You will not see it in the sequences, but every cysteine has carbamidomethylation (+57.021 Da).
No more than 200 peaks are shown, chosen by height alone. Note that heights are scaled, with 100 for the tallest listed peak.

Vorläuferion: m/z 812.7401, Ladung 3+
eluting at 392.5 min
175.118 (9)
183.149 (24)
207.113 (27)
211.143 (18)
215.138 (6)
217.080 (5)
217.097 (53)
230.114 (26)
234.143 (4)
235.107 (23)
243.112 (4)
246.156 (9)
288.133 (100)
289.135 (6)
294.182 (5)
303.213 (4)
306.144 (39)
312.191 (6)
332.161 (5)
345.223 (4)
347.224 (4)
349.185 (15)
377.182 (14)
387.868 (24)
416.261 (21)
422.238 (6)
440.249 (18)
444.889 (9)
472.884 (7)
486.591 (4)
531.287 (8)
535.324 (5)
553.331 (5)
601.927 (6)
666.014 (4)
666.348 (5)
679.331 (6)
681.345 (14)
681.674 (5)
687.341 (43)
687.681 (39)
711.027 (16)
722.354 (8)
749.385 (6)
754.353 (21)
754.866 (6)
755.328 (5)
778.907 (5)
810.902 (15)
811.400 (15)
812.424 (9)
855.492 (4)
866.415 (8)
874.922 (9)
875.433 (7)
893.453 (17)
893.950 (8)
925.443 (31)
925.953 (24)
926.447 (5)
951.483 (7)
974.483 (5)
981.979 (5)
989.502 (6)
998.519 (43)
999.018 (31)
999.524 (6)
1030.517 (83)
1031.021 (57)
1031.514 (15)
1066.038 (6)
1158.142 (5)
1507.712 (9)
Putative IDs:
1) FSAAPLTQLSEDEQM(ox)LKDAVAR (confidence 99%)
Calculated mass: 2435.2002 Da | Precursor error: -0.7 ppm | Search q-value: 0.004 | Protein: Short/branched chain specific acyl-CoA dehydrogenase, mitochondrial (TRIADDRAFT_19851, B3RK82) | Specificity: one end was not made by the enzyme | Residues whose order the peaks leave open: F1-S2, S10-K17
Fragment annotation: 175.118 y1+, 246.156 y2+, 345.223 y3+, 416.261 y4+, 531.287 y5+, 1507.712 y13+, 754.353 y13++, 810.902 y14++, 874.922 y15++, 925.443 y16++, 981.979 y17++, 1030.517 y18++, 1066.038 y19++, 711.027 y19+++, 235.107 b2+, 306.144 b3+, 377.182 b4+, 722.354 y13-CH4SO++, 866.415 y15-NH3++, 893.453 y16-CH4SO++, 217.097 b2-H2O+, 288.133 b3-H2O+, 998.519 b10-H2O+, 207.113 a2+, 349.185 a4+, 183.149 int. PL-CO, 211.143 int. PL, 215.138 int. LT, 217.080 int. SE, 230.114 int. TQ, 294.182 int. PLT-H2O, 312.191 int. PLT, 440.249 int. PLTQ, 553.331 int. PLTQL, 289.135 b3-H2O+ M+1, 811.400 y14++ M+1, 893.950 y16-CH4SO++ M+1, 999.524 b10-H2O+ M+1, 1031.021 y18++ M+1, 1031.514 y18++ M+2

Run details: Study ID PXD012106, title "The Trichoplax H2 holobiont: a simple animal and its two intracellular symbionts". The origin of the sample is Trichoplax sp. H2. The sample: material: whole animals. Enzyme used for proteolysis: trypsin. MS instrument: Q Exactive | fragmentation: HCD.